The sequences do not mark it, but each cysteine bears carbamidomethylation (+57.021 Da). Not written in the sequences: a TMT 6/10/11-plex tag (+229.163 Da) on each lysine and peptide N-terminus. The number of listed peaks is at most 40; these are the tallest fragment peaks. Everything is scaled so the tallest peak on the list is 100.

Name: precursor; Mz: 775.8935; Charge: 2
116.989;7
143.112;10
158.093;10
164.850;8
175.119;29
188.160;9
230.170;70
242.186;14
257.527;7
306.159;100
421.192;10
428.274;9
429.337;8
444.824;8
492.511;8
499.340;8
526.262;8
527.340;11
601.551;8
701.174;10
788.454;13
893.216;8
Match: PTVFGGVQDDMR
Estimated confidence: high, 99%
Error: -2.4 ppm
Explained intensity: 70%
Source protein: Aldehyde dehydrogenase X, mitochondrial (ALDH1B1, P30837)
Taxon: Homo sapiens
Order taken from the database: P1-T2, F4-G6, V7-D9
Fragment annotation:
116.989;7 n/a
143.112;10 n/a
158.093;10 y1-NH3+
164.850;8 n/a
175.119;29 y1+
188.160;9 n/a
230.170;70 intact tag
242.186;14 n/a
257.527;7 n/a
306.159;100 y2+
421.192;10 y3+
428.274;9 b2+
429.337;8 n/a
444.824;8 n/a
492.511;8 n/a
499.340;8 a3+
526.262;8 n/a
527.340;11 b3+
601.551;8 n/a
701.174;10 n/a
788.454;13 b6+
893.216;8 n/a

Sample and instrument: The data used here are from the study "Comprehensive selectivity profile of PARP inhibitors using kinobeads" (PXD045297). Derived from Homo sapiens. Sample conditions: material: lysate mix of HEK293, K-562, HepG2 cells and placenta; method: kinobeads pull-down, TMT labelled. Protease used: trypsin.